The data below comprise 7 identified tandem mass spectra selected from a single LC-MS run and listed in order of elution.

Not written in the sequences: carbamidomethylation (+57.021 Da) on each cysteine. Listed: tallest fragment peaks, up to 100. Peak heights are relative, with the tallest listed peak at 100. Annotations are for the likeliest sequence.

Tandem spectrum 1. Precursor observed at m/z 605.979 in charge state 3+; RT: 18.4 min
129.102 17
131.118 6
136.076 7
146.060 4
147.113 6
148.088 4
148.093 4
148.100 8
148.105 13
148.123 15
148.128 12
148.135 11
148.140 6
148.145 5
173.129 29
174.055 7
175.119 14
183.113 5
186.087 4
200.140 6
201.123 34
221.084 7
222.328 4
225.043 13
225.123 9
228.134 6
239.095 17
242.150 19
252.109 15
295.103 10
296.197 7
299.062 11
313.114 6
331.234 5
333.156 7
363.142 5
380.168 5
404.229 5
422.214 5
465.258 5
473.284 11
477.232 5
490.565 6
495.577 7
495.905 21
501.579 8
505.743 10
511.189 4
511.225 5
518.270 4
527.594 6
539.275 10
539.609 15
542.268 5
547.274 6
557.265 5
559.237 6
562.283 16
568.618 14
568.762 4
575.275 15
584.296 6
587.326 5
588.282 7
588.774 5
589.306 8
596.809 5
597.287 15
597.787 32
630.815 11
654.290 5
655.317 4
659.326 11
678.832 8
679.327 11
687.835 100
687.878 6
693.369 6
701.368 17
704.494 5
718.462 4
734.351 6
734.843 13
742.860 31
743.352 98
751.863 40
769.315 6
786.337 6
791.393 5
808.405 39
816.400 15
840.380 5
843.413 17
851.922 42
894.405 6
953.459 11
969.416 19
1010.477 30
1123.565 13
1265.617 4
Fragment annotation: 175.12 (y1 +R), 473.28 (y5), 587.33 (y6 +N), 701.37 (y7 +N), 816.40 (y8 +D), 953.46 (y9 +H), 477.23 (y9++), 1010.48 (y10 +G), 505.74 (y10++), 1123.57 (y11 +L), 562.28 (y11++), 630.82 (y12++ +H), 659.33 (y13++ +G), 687.84 (y14++ +G), 751.86 (y15++ +Q), 501.58 (y15+++), 808.41 (y16++ +I), 539.28 (y16+++), 851.92 (y17++ +S), 201.12 (b2 +LS), 693.37 (b7), 678.83 (y14-H2O++), 679.33 (y14-NH3++), 742.86 (y15-H2O++), 743.35 (y15-NH3++), 843.41 (y17-NH3++), 183.11 (b2-H2O), 296.20 (b3-H2O), 173.13 (a2), 186.09 (internal-QG), 228.13 (internal-GGI), 242.15 (internal-IQ), 252.11 (internal-GGH), 380.17 (internal-QGGH), 539.61 (y16+++ isotope)
Leading candidate: LSIQGGHLGHDNNGGIAR (high, 99%)

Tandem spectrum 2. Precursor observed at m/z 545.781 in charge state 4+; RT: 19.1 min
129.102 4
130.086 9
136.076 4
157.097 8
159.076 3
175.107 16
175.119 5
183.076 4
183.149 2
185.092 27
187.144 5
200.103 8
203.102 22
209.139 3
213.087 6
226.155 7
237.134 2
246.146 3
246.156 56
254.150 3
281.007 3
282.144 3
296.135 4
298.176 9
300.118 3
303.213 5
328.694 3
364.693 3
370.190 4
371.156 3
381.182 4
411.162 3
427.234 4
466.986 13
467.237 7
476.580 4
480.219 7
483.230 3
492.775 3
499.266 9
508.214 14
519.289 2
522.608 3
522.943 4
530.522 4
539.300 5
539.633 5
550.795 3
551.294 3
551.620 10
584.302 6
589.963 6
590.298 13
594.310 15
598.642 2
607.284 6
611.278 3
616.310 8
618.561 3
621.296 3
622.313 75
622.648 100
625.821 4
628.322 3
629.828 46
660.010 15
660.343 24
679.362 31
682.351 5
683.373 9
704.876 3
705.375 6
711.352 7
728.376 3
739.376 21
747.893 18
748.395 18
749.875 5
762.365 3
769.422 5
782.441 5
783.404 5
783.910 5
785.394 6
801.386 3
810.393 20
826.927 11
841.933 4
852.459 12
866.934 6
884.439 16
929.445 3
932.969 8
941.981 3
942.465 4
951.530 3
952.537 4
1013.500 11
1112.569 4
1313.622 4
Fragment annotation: 175.12 (y1 +R), 246.16 (y2 +A), 728.38 (y6), 364.69 (y6++), 550.80 (y10++), 594.31 (y11++ +S), 629.83 (y12++ +A), 679.36 (y13++ +V), 747.89 (y14++ +H), 783.40 (y15++ +A), 522.61 (y15+++), 826.93 (y16++ +S), 551.62 (y16+++), 884.44 (y17++ +D), 589.96 (y17+++), 932.97 (y18++ +P), 622.31 (y18+++), 466.99 (y18++++), 660.01 (y19+++ +L), 203.10 (b2 +TT), 711.35 (y6-NH3), 739.38 (y14-NH3++), 185.09 (b2-H2O), 298.18 (b3-H2O), 175.11 (a2), 159.08 (internal-SA), 209.14 (internal-HV-CO), 213.09 (internal-PD), 237.13 (internal-HV), 296.14 (internal-SAH), 300.12 (internal-PDS), 371.16 (internal-PDSA), 411.16 (internal-DSAH), 483.23 (internal-PNRD), 508.21 (internal-PDSAH), 607.28 (internal-PDSAHV), 467.24 (y18++++ isotope), 522.94 (y15+++ isotope), 551.29 (y10++ isotope), 590.30 (y17+++ isotope), 622.65 (y18+++ isotope), 660.34 (y19+++ isotope), 748.40 (y14++ isotope), 783.91 (y15++ isotope)
Leading candidate: TTLPDSAHVASASTIPNRDAR (high, 99%)

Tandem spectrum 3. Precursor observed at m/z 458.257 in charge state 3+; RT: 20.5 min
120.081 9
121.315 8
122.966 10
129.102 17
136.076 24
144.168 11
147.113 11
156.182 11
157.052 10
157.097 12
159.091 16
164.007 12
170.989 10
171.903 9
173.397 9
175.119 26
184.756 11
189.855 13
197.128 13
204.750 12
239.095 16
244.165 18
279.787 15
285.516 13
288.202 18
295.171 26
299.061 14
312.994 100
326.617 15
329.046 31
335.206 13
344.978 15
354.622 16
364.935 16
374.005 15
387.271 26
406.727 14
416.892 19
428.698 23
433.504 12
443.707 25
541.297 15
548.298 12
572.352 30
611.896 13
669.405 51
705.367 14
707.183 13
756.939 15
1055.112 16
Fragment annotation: 175.12 (y1 +R), 288.20 (y2 +L), 387.27 (y3 +V), 572.35 (y5 +GQ), 669.41 (y6 +P), 335.21 (y6++), 541.30 (b5), 157.10 (a2), 136.08 (immonium Y)
Leading candidate: SPDKIYPGQVLR (high, 99%)

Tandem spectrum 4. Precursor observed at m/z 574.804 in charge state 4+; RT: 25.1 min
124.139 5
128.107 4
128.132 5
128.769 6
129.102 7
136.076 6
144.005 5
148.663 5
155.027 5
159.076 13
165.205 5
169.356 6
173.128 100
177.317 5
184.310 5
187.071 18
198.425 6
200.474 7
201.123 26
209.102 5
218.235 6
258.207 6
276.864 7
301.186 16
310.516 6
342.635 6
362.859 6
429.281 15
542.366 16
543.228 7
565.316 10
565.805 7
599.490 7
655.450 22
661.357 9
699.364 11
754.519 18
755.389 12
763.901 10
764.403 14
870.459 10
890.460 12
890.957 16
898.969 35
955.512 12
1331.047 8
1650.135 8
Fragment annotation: 301.19 (y3 +GPK), 429.28 (y4 +K), 542.37 (y5 +L), 655.45 (y6 +I), 754.52 (y7 +V), 763.90 (y13++), 870.46 (y15++ +NV), 898.97 (y16++ +G), 955.51 (y17++ +L), 699.36 (y19+++ +DA), 201.12 (b2 +TV), 129.10 (y1-H2O), 755.39 (y13-NH3++), 890.46 (y16-NH3++), 173.13 (a2), 159.08 (internal-DA-CO), 187.07 (internal-DA), 136.08 (immonium Y), 764.40 (y13++ isotope), 890.96 (y16-NH3++ isotope)
Leading candidate: TVDALGNVHYDDNQVILKGPK (high, 99%)

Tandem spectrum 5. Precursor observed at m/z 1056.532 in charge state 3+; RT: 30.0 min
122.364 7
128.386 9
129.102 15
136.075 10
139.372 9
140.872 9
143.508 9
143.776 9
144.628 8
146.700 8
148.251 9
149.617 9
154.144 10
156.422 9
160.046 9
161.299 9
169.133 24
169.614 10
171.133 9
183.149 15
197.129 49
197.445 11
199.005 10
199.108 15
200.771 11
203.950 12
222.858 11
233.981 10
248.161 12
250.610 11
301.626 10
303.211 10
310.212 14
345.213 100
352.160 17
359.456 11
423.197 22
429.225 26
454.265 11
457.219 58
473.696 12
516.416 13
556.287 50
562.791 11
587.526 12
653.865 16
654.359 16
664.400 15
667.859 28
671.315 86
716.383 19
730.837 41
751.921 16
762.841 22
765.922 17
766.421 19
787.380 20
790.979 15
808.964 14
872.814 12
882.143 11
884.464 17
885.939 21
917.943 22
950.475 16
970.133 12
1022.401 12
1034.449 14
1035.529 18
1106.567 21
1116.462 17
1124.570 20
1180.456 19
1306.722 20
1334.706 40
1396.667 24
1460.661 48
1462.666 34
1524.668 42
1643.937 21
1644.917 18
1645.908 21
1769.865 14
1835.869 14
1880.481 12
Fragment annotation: 248.16 (y2 +TK), 345.21 (y3 +P), 1524.67 (y13), 762.84 (y13++), 457.22 (b4), 556.29 (b5 +V), 671.32 (b6 +D), 1124.57 (b10), 562.79 (b10++), 1334.71 (b12 +PI), 667.86 (b12++), 716.38 (b13++ +P), 765.92 (b14++ +V), 129.10 (y1-H2O), 1460.66 (y13-CH4SO), 730.84 (y13-CH4SO++), 1769.87 (y16-CH4SO), 1106.57 (b10-H2O), 429.23 (a4), 1306.72 (a12), 310.21 (internal-IPV), 352.16 (internal-HVD), 423.20 (internal-AHVD), 454.27 (internal-PVKE), 664.40 (internal-PVKEPI), 136.08 (immonium Y), 766.42 (b14++ isotope)
Leading candidate: TFAHVDPVKEPIPVIPTCHYM[Oxidation]M[Oxidation]GGIPTK (fairly high, 90%)

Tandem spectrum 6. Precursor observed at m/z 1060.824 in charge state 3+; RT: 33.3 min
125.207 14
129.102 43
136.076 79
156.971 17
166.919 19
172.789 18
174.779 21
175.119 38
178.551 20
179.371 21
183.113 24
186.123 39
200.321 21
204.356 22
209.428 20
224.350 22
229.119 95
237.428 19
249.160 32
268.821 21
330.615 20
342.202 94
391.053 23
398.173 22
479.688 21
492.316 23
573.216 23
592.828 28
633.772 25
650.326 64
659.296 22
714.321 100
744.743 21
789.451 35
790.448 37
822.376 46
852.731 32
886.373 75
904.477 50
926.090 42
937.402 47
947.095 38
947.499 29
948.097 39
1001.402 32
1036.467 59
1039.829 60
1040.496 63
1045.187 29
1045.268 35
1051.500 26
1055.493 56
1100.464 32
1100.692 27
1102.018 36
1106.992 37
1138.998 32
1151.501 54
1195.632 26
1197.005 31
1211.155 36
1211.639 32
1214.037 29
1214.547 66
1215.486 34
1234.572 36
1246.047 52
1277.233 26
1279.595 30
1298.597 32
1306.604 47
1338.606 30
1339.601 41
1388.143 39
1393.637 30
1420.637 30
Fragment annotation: 175.12 (y1 +R), 714.32 (y5), 886.37 (y7 +GD), 1001.40 (y8 +D), 1100.46 (y9 +V), 1215.49 (y10 +D), 1139.00 (y19++), 1246.05 (y21++ +VD), 1338.61 (y23++ +GK), 947.10 (y24+++ +Y), 229.12 (b2 +LD), 342.20 (b3 +L), 789.45 (b7), 904.48 (b8 +D), 1211.64 (b11 +GLH), 650.33 (y5-CH4SO), 822.38 (y7-CH4SO), 937.40 (y8-CH4SO), 1036.47 (y9-CH4SO), 1151.50 (y10-CH4SO), 1279.60 (y11-CH4SO), 1393.64 (y12-CH4SO), 1106.99 (y19-CH4SO++), 1306.60 (y23-CH4SO++), 398.17 (internal-YFS), 136.08 (immonium Y)
Leading candidate: LDLYGKVDGLHYFSDNKDVDGDQTYM[Oxidation]R (high, 99%)

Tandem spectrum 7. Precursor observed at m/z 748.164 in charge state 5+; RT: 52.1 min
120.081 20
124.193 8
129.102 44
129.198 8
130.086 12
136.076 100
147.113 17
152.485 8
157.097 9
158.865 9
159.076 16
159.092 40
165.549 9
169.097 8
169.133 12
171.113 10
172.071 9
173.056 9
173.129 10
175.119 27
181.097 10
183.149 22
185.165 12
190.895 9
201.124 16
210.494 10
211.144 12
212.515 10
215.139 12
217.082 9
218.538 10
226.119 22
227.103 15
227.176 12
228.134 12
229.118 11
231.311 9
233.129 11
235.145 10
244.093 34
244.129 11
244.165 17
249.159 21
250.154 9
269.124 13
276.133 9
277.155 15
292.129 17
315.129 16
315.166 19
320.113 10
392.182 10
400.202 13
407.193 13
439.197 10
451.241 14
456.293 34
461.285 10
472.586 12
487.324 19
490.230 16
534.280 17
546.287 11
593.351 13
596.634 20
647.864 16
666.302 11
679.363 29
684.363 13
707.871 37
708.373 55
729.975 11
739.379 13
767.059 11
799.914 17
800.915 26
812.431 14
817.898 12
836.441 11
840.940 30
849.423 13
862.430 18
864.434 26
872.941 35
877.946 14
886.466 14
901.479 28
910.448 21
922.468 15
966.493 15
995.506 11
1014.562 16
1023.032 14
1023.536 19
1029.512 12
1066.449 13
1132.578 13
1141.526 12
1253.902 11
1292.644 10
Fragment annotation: 175.12 (y1 +R), 456.29 (y4 +PAI), 593.35 (y5 +H), 901.48 (y8 +GHN), 451.24 (y8++), 1014.56 (y9 +L), 679.36 (y12++ +PM[Oxidation]V), 707.87 (y13++ +G), 800.92 (y14++ +W), 534.28 (y14+++), 872.94 (y16++ +GS), 922.47 (y17++ +V), 244.09 (b3 +ADG), 315.13 (b4 +A), 840.94 (y16-CH4SO++), 864.43 (y16-NH3++), 159.08 (a2), 226.12 (internal-VGS-H2O), 244.13 (internal-VGS), 292.13 (internal-GAY), 392.18 (internal-LYD), 407.19 (internal-YVGS), 136.08 (immonium Y), 159.09 (immonium W), 708.37 (y13++ isotope)
Leading candidate: ADGAYLYDVDGKAYIDYVGSWGPM[Oxidation]VLGHNHPAIR (fairly high, 90%)

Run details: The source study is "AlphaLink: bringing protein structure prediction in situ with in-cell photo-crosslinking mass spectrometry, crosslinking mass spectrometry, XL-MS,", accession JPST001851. The sample material stems from Escherichia coli. Escherichia coli K12 cells were grown with the photo-reactive amino acid photo-leucine and UV crosslinked in vivo; the membrane fraction was digested and crosslinked peptides enriched by strong cation exchange and size-exclusion chromatography. The crosslinks serve as distance restraints for AlphaLink, a modified AlphaFold2 that integrates experimental contacts into structure prediction. Photo-leucine labelled E. coli UV-crosslinked in cells; membrane enrichment, SDS-PAGE in-gel trypsin digestion, SCX then SEC fractionation; C18 nanoLC on Orbitrap Fusion Lumos, DDA, decision-tree HCD, Orbitrap MS2. Sample details: run type: fraction series; strain: K12; material: cells; treatment: photo-leucine labelling and in-cell UV crosslinking; dose: 0.75 mM photo-leucine; time: 22 h growth; medium: M9 minimal medium with 0.2% glucose; extract: membrane fraction, crosslinked peptides enriched by SCX and SEC; fraction: SCX20_SEC6. The enzyme used for digestion was trypsin. Source instrument: Orbitrap Fusion Lumos.